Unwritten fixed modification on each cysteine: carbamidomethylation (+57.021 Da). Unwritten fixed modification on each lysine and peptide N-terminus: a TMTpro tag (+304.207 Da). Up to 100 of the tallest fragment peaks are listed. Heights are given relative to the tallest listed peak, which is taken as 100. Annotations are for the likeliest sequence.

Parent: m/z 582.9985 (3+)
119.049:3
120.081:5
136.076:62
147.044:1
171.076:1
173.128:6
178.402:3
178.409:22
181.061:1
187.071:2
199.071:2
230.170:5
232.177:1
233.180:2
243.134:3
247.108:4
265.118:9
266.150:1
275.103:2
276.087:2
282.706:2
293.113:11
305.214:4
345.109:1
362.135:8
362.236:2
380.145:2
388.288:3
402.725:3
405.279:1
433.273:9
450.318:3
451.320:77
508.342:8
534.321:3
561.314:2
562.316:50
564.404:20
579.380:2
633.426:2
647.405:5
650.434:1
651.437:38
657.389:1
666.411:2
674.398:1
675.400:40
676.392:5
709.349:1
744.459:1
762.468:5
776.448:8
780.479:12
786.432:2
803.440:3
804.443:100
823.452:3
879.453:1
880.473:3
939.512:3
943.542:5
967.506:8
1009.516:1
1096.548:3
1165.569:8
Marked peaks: y(1)+ = 451.32, y(2)+ = 564.40, y(2)++ = 282.71, y(3)+ = 651.44, y(4)+ = 780.48, y(5)+ = 943.54, b(1)+ = 362.24, b(2)+ = 433.27, b(3)+ = 562.32, b(4)+ = 675.40, b(5)+ = 804.44, b(6)+ = 967.51, b(7)+ = 1096.55, y(3)-H2O+ = 633.43, y(4)-H2O+ = 762.47, b(4)-H2O+ = 657.39, b(5)-H2O+ = 786.43, b(8)-H2O+ = 1165.57, a(2)+ = 405.28, a(3)+ = 534.32, a(4)+ = 647.41, a(5)+ = 776.45, a(6)+ = 939.51, internal-EL = 243.13, internal-EY-CO = 265.12, internal-EY-H2O = 275.10, internal-EY = 293.11, internal-YES-H2O = 362.14, internal-YES = 380.15, Y immonium = 136.08, intact tag = 305.21
Proposed peptide: GAELEYESLK, very high
Elemental formula: C66[13C]14H129N13[15N]4O25; Monoisotopic mass: 1745.9697 Da; Matched intensity: 82%; Backbone bonds with an ion: 9 of 9; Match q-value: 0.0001; Measured neutral mass: 1745.974 Da; Residues whose order the peaks leave open: none

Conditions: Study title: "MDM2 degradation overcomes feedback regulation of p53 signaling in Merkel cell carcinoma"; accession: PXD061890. organism=Homo sapiens. Proteolysis was carried out with trypsin. Acquired on Orbitrap Fusion Lumos with HCD.